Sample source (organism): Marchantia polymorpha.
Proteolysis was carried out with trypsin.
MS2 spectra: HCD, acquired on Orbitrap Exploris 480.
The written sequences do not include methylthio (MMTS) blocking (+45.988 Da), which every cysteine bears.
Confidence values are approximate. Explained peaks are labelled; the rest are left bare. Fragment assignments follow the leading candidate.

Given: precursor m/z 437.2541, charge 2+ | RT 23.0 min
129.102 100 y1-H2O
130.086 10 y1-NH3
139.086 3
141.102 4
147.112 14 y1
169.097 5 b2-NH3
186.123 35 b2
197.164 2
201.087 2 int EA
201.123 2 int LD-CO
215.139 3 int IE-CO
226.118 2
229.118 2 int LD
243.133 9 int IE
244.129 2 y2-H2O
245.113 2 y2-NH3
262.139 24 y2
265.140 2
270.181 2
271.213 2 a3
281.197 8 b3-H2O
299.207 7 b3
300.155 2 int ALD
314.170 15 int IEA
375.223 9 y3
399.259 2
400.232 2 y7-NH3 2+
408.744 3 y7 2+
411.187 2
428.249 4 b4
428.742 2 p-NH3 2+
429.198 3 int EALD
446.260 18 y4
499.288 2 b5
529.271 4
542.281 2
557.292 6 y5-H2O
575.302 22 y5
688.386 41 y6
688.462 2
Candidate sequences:
  GKIEALDK [99%]
Modified residues: none; Elemental formula: C38H68N10O13; Calculated monoisotopic mass: 872.4967 Da; Precursor error: -3.5 ppm; Cleavages seen: 7 of 7; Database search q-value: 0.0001; Measured neutral mass: 872.494 Da